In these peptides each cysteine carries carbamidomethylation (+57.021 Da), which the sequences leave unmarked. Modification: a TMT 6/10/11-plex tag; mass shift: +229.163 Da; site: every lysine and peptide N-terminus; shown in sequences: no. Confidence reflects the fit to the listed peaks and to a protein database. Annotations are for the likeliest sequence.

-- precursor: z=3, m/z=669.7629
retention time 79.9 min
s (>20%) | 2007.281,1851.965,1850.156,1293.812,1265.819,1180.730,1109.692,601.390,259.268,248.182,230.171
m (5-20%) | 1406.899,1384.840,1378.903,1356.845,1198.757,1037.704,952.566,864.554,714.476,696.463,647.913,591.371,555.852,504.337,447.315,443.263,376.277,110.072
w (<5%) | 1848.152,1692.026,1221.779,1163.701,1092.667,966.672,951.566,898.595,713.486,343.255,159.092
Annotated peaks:
376.277	y1
447.315	y2
504.337	y3
601.390	y4
714.476	y5
898.595	y7
343.255	b1
713.486	b4
1109.692	b8
1180.730	b9
1293.812	b10
1406.899	b11
696.463	b4-NH3
864.554	b6-NH3
1092.667	b8-NH3
1163.701	b9-NH3
1265.819	a10
1378.903	a11
2007.281	prec
230.171	whole tag
Best hit: LLTRPAIDAIIPGAK (99%)
Calculated mass: 2006.2658 Da | Mass error: +0.5 ppm | Cleavages seen: 9 of 14 | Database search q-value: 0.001 | Order taken from the database: L2-R4, P5-D8

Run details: The sample analysed here came from Bacillus subtilis PY79. Sample details: strain: PY79; material: mature spores; extract: high pH reversed-phase peptide fraction; fraction: 8. Digested with trypsin. Data acquired on Orbitrap Fusion.